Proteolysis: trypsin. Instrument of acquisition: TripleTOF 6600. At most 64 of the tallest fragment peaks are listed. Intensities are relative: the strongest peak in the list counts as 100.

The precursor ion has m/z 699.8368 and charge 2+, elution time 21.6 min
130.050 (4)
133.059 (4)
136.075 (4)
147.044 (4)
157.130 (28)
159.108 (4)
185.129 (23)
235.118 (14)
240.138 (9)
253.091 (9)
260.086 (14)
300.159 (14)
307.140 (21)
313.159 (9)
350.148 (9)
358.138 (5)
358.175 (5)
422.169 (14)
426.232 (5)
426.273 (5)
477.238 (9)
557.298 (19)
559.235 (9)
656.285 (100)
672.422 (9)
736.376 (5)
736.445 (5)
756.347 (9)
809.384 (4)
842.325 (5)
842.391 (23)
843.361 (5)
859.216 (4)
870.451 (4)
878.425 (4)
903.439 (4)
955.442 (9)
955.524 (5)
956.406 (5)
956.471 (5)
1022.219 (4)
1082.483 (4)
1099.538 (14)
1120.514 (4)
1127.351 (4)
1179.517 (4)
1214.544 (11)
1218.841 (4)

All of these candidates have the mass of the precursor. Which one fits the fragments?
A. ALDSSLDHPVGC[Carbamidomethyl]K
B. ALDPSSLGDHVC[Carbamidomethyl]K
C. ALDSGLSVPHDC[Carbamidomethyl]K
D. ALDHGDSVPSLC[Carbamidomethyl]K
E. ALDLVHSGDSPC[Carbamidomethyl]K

Result: C, ALDSGLSVPHDC[Carbamidomethyl]K.

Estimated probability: 99%
Identified fragments: y5 = 656.285, b2 = 185.129, y7 = 842.391, y2 = 307.140, b6 = 557.298, b3 = 300.159, y3 = 422.169, y10 = 1099.538, y11 = 1214.544, internal-PHD = 350.148, y4 = 559.235, y10-NH3 = 1082.483